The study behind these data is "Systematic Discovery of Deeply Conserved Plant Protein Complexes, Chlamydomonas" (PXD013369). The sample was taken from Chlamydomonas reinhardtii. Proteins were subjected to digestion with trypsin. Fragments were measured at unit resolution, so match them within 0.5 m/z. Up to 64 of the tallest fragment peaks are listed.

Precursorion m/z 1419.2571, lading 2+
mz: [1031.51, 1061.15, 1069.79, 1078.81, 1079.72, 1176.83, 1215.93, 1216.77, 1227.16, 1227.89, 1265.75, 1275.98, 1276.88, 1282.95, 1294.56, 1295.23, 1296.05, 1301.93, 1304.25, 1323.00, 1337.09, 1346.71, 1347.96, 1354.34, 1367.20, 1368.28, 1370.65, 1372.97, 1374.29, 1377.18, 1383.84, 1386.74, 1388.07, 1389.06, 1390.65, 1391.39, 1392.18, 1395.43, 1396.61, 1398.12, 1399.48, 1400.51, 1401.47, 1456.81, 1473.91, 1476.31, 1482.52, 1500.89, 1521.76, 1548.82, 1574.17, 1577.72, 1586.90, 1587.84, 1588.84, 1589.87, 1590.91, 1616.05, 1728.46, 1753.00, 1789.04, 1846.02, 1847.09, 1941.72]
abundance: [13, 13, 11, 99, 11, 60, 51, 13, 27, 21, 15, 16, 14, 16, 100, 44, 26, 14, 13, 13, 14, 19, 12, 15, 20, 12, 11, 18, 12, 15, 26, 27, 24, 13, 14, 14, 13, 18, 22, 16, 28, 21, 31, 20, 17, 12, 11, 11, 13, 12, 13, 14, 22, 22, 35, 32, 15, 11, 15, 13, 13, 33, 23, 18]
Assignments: y12 1346.71 | y17 1846.02 | y21^2+ 1078.81 | y23^2+ 1176.83 | y24^2+ 1227.16 | y27^2+ 1383.84 | b16-H2O 1473.91 | y9 or b12-H2O 1031.51 | y16 or b19-H2O 1789.04 | y17 M+1 1847.09
Assignment: ASLITPVPGGVGPMTIAMLLQNTLESAR
P(correct): 90%
Molecular formula: C124H213N33O38S2; Calculated mass: 2836.5191 Da; Precursor error: -6.8 ppm; Matched intensity: 24%; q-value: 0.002; Organism: Chlamydomonas reinhardtii